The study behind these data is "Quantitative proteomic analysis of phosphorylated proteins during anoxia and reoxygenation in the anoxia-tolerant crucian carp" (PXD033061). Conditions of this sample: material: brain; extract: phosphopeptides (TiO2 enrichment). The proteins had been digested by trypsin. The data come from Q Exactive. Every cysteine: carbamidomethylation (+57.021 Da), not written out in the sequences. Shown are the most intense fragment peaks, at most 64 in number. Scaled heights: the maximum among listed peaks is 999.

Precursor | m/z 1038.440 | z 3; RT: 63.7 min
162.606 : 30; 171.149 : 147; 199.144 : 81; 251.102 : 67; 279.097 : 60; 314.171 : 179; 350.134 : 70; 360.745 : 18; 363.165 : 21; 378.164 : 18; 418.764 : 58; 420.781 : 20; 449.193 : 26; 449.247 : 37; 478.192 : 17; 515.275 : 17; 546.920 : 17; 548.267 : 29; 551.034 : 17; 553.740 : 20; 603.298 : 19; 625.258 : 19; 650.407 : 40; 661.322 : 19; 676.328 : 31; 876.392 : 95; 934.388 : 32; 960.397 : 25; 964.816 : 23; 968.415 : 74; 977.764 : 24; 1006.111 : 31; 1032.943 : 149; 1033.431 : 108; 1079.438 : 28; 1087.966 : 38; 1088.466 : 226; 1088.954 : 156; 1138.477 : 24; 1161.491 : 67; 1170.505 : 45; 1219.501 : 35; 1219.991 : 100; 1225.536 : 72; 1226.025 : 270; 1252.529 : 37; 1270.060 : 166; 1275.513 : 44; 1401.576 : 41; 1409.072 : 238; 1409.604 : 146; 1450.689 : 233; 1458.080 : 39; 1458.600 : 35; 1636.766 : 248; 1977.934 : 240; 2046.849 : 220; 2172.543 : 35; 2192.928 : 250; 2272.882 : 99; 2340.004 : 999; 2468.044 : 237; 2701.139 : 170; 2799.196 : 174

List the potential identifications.
VVDYAQFQES[Phospho]DDADEEYGRESARPEK
Probability: 99%
Runners-up: nothing close

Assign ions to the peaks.
2340.004 y20-H3PO4; 2192.928 y19-H3PO4; 1636.766 y14; 2468.044 y21-H3PO4; 1450.689 y12; 314.171 b3; 1270.060 y22-H3PO4++; 1032.943 y18-H3PO4++; 171.149 a2; 2272.882 y19-H2O; 876.392 y15++; 199.144 b2; 968.415 y17-H3PO4++; 350.134 internal-DYA; 251.102 internal-DY-CO; 279.097 internal-DY; 1170.505 y20-H3PO4++; 1458.080 y24++; 676.328 b6; 548.267 b5; 363.165 internal-YAQ; 661.322 y11++; 378.164 internal-VDY; 515.275 y9++; 478.192 internal-DYAQ

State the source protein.
Nuclear ubiquitous casein and cyclin-dependent kinase substrate 1-like isoform X1 (LOC113094659, A0A6P6P4X5, Carassius auratus), residues 10 to 35.